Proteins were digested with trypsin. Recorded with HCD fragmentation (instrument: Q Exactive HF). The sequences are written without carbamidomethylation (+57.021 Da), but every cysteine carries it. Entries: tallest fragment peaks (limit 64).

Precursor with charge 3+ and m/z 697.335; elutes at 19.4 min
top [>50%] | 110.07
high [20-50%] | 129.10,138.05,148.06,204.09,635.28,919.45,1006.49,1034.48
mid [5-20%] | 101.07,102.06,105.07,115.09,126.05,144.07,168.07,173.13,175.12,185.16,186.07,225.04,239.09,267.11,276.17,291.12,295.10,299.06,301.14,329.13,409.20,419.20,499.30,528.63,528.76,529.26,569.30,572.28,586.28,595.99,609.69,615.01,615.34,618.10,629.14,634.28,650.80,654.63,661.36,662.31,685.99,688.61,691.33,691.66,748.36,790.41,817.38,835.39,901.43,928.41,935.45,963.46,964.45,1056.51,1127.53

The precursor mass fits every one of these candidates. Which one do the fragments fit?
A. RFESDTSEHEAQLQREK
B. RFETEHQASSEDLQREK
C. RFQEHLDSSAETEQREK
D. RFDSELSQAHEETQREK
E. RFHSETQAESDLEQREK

The answer is D, RFDSELSQAHEETQREK.

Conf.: 0.99
Interpreted peaks: 101.07 Q immonium, 102.06 E immonium, 110.07 H immonium, 129.10 y1-H2O, 267.11 internal-HE, 409.20 b7-H2O^2+, 419.20 b3, 528.76 y8^2+, 586.28 b10^2+, 635.28 b5, 650.80 b11^2+, 661.36 y5, 691.33 precursor-H2O^3+, 691.66 precursor-NH3^3+, 748.36 b6, 790.41 y6, 817.38 b7-H2O, 835.39 b7, 901.43 y7-H2O, 919.45 y7, 935.45 a8, 963.46 b8, 1006.49 a9, 1034.48 b9, 1056.51 y8, 1127.53 y9